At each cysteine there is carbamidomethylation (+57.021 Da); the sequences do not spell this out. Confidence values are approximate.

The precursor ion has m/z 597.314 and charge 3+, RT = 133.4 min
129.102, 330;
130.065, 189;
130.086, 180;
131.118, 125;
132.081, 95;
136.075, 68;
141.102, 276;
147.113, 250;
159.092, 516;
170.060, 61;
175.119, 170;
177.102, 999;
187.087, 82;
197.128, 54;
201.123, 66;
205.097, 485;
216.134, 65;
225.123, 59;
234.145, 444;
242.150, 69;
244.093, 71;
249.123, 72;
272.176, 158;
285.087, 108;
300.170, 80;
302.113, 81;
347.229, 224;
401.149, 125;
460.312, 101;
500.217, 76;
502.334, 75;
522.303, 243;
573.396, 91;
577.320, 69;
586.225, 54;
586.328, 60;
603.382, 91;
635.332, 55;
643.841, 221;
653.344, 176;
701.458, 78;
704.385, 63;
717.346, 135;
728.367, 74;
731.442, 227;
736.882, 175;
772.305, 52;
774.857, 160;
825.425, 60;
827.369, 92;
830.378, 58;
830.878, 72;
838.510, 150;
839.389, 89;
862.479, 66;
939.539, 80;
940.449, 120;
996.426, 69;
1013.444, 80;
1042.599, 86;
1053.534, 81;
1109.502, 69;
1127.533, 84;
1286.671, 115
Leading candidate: GFLWDEGFHQLLLSK (secure, 99%)
Formula: C86H124N20O22
Theoretical neutral mass: 1788.9199 Da
Matched intensity: 56%
Backbone bonds with an ion: 12 of 14
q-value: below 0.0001
Precursor neutral mass: 1788.920 Da
Assigned peaks: 177.102 = a2; 159.092 = imm W; 205.097 = b2; 234.145 = y2; 129.102 = y1-H2O; 147.113 = y1; 347.229 = y3; 643.841 = y11++; 130.086 = y1-NH3; 736.882 = y12++; 838.510 = y7; 1286.671 = y11; 460.312 = y4; 573.396 = y5; 1042.599 = y9; 187.087 = b2-H2O; 302.113 = WD internal; 300.170 = b3-H2O; 701.458 = y6; 728.367 = y12-NH3++; 242.150 = QL internal; 577.320 = y10-H2O++; 201.123 = LS internal; 216.134 = y2-H2O; 586.328 = y10++; 635.332 = y11-NH3++

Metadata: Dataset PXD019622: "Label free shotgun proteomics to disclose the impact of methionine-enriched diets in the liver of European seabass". Species: Dicentrarchus labrax. Conditions of this sample: material: liver; time: 85 days of feeding. The proteins had been digested by trypsin. Measured on Q Exactive.